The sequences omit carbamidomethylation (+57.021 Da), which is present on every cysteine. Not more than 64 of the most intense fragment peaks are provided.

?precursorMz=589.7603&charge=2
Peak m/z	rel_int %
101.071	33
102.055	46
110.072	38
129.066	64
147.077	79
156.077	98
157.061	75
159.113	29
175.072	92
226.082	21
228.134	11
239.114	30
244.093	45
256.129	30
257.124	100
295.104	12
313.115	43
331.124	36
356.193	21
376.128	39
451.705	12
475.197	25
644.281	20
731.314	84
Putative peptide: SSSSVSCQVTH [confident]
Elemental formula: C45H75N15O20S
Precursor mass error: +2.3 ppm
Intensity explained: 76%
Backbone bonds with an ion: 6 of 10
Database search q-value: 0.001
Source protein: Immmunoglobulin lambda light chain variable region (IGL, A0A0A1E6M0)
Protein positions: 212-222
Taxon: Equus caballus
Precursor neutral mass: 1177.506 Da
Residues the ladder does not order: S3-V5, C7-Q8
What each peak is:
| m/z | ion |
|---|---|
| 101.07 | imm Q |
| 110.07 | imm H |
| 147.08 | a2 |
| 156.08 | y1 |
| 157.06 | b2-H2O |
| 175.07 | b2 |
| 228.13 | internal QV |
| 239.11 | y2-H2O |
| 244.09 | b3-H2O |
| 257.12 | y2 |
| 331.12 | b4-H2O |
| 356.19 | y3 |
| 376.13 | internal SCQ |
| 475.20 | internal VSCQ |
| 644.28 | y5 |
| 731.31 | y6 |

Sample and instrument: The origin of the sample is Equus caballus. Sample details: material: synovial fluid; extract: native (no depletion). Proteolysis was carried out with trypsin. Recorded on Q Exactive.